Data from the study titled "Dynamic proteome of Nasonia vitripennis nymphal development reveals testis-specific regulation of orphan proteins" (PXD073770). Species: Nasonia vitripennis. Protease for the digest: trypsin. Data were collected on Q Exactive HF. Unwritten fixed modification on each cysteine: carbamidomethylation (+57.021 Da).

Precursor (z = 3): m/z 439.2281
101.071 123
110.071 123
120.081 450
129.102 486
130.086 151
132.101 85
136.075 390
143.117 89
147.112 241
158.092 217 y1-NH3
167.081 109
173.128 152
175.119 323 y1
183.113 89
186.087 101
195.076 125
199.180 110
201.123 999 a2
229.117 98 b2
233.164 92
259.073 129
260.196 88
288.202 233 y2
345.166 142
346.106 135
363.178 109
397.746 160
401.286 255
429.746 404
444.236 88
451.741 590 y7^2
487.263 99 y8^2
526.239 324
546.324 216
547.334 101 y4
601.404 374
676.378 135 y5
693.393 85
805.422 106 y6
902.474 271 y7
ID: DINAPEEMKIR (confidence 99%)
Molecular formula: C55H94N16O19S | Theoretical neutral mass: 1314.6602 Da | Mass error: +1.7 ppm | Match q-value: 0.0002 | Source protein: Eukaryotic translation initiation factor 3 subunit E (A0A7M7G5Q9) | Location: 64-74 | Protein's organism: Nasonia vitripennis | Neutral mass: 1314.662 Da | Residues whose order the peaks leave open: D1-I2, M8-K9